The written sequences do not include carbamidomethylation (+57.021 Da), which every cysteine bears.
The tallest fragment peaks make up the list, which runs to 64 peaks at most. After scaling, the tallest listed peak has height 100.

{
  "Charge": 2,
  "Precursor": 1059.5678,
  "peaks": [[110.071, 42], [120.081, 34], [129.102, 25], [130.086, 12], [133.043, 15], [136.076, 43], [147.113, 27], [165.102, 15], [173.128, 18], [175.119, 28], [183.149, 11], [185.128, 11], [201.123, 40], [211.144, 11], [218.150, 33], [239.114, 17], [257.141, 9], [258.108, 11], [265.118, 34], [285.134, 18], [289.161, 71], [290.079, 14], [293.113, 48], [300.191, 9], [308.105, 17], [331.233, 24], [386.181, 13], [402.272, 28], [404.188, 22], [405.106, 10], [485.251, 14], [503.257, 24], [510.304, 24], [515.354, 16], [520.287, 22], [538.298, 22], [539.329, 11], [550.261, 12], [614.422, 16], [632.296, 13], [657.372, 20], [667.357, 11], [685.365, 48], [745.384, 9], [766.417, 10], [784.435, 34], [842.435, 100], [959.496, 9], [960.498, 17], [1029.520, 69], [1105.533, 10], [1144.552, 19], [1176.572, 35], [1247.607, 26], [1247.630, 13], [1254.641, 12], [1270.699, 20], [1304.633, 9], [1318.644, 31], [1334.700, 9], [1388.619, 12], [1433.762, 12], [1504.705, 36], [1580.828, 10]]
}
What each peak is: y1 +K = 147.113 | y2 +A = 218.150 | y3 +L = 331.233 | y4 +A = 402.272 | y5 +L = 515.354 | y6 +V = 614.422 | y14 = 1334.700 | y15 +V = 1433.762 | y16 +F = 1580.828 | b2 +SI = 201.123 | b3 +V = 300.191 | b5 +TH = 538.298 | b6 +F = 685.365 | b7 +V = 784.435 | b10 +SSM[+15.9949] = 1105.533 | b11 +A = 1176.572 | b12 +A = 1247.607 | b13 +A = 1318.644 | b15 +AD = 1504.705 | y1-H2O = 129.102 | y1-NH3 = 130.086 | y14-CH4SO = 1270.699 | b5-H2O = 520.287 | b6-H2O = 667.357 | b7-H2O = 766.417 | b13-CH4SO = 1254.641 | a2 = 173.128 | a5 = 510.304 | a6 = 657.372 | internal LA = 185.128 | internal TH = 239.114 | internal HF-CO = 257.141 | internal AAD = 258.108 | internal HF = 285.134 | internal THF = 386.181 | internal VTHF = 485.251 | imm(H) = 110.071 | imm(F) = 120.081
Rank 1: SIVTHFVSSM[+15.9949]AAAADVLALAK
Assignment confidence: tentative
Next best: SLVTHFVSSM[+15.9949]AAAADVLALAK [tentative]
Leucine and isoleucine cannot be told apart here.
Observed mass: 2117.121 Da

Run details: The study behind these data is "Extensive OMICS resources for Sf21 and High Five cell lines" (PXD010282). Species listed for the study: Spodoptera frugiperda and Trichoplusia ni. Sample conditions: strain: Sf21; material: cells; extract: tryptic peptides, high pH reversed-phase prefractionated; method: MaxQuant Andromeda peak list, HCD FTMS. Proteins were proteolysed with trypsin. Processing: isotope clusters collapsed and converted to charge 1; other peaks left as measured.